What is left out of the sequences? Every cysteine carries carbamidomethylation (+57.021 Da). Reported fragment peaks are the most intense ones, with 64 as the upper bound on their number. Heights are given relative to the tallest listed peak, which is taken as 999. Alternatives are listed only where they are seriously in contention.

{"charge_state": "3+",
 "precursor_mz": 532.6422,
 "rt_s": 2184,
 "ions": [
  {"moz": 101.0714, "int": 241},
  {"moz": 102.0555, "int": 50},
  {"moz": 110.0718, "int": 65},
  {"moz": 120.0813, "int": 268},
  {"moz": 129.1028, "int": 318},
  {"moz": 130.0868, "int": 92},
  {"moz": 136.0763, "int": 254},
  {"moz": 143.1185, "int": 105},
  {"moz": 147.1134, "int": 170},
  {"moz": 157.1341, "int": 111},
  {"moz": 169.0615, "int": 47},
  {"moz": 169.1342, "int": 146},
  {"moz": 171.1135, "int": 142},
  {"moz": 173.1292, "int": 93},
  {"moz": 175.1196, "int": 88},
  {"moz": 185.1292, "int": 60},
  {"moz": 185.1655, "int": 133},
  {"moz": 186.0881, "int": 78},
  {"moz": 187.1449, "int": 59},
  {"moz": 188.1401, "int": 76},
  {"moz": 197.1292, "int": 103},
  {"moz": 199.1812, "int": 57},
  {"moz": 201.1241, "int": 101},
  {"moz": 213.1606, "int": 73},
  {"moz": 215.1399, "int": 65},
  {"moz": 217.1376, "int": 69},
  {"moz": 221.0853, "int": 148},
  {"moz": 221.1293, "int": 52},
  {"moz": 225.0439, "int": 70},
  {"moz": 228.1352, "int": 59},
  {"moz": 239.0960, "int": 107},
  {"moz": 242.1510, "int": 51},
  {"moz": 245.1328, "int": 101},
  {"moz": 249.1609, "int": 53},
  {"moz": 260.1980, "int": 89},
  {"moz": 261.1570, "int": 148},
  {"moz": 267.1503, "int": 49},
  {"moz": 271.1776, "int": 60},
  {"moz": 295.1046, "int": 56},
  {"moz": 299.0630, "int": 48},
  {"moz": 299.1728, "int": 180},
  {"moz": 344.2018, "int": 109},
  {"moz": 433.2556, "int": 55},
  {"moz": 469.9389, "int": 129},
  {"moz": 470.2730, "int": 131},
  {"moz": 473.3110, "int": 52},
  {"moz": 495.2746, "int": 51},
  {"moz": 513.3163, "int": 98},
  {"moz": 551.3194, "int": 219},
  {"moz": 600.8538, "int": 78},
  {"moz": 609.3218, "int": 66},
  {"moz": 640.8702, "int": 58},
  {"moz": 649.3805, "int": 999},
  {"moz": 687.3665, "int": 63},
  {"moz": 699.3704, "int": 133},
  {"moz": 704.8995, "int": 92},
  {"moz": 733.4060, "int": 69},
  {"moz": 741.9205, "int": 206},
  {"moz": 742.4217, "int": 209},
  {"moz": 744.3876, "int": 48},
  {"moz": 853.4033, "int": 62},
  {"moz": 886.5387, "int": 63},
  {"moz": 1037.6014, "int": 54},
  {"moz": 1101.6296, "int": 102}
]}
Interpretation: IGQPVSQGIKDLVNK, probability 0.99
Calculated monoisotopic mass: 1594.9043 Da
Precursor error: +0.3 ppm
Explained intensity: 49%
Fragment matches: 147.1134 is y1, 261.1570 is y2, 473.3110 is y4, 886.5387 is y8, 1101.6296 is y10, 551.3194 is y10^2, 600.8538 is y11^2, 649.3805 is y12^2, 433.2556 is y12^3, 741.9205 is y14^2, 171.1135 is b2, 299.1728 is b3, 129.1028 is y1-H2O, 130.0868 is y1-NH3, 640.8702 is y12-NH3^2, 704.8995 is y13-NH3^2, 733.4060 is y14-NH3^2, 143.1185 is a2, 271.1776 is a3, 101.0714 is Imm-Q, 742.4217 is y14^2 13C

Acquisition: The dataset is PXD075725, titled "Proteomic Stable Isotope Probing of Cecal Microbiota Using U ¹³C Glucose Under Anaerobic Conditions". Recorded for this sample: organism: mouse cecal microbiota; treatment: 100% U-13C glucose labelling; medium: deoxygenated M9 medium with 0.3 g/L sodium thioglycolate; setting: anaerobic incubation. Proteins were proteolysed with trypsin. Instrument = Orbitrap Fusion Lumos; fragmentation = HCD.